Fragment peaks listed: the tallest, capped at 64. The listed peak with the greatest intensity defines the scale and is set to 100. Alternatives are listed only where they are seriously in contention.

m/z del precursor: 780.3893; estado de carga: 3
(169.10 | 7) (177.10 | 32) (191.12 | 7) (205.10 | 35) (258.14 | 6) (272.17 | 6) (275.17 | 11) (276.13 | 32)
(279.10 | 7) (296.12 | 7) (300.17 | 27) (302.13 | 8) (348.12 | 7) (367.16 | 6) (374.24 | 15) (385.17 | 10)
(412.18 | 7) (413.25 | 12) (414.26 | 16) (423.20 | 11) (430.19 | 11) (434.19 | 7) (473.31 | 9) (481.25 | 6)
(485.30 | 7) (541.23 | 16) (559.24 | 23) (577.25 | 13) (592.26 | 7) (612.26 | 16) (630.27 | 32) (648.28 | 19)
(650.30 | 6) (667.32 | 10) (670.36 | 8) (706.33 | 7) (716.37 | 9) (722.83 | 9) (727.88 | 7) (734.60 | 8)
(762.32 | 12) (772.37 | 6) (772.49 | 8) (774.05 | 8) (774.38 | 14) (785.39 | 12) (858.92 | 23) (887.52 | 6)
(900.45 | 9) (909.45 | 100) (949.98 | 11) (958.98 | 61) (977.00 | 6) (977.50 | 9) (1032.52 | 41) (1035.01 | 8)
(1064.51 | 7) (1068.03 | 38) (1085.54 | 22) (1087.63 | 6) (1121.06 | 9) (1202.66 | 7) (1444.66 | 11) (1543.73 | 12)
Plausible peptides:
1) GFAFVTFDDHDTVDK(+58.01)IVVQK (0.75)
Interpreted peaks:
a2	177.10
b2	205.10
y2-NH3	258.14
y2	275.17
b3	276.13
internal DK(+58.01)	302.13
y3	374.24
b4	423.20
y4	473.31
y11++	670.36
y12++	727.88
y6	772.49
precursor-H2O+++	774.38
y13++	785.39
y14++	858.92
y7	887.52
y15-H2O++	900.45
y15++	909.45
y16-H2O++	949.98
y16++	958.98
y17++	1032.52
y18++	1068.03
y9	1087.63
y10	1202.66

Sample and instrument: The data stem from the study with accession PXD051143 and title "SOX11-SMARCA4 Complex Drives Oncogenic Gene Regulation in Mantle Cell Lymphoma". Derived from Homo sapiens. The sample: strain: JVM2; material: nuclear protein extract; genotype: BioID2-SOX11 fusion; treatment: doxycycline 0.1 ug/mL and biotin 50 uM; time: 24 h; extract: streptavidin pull-down of biotinylated proteins. The protein sample was treated with trypsin for digestion. Fragmentation: HCD; instrument: Orbitrap Fusion Lumos.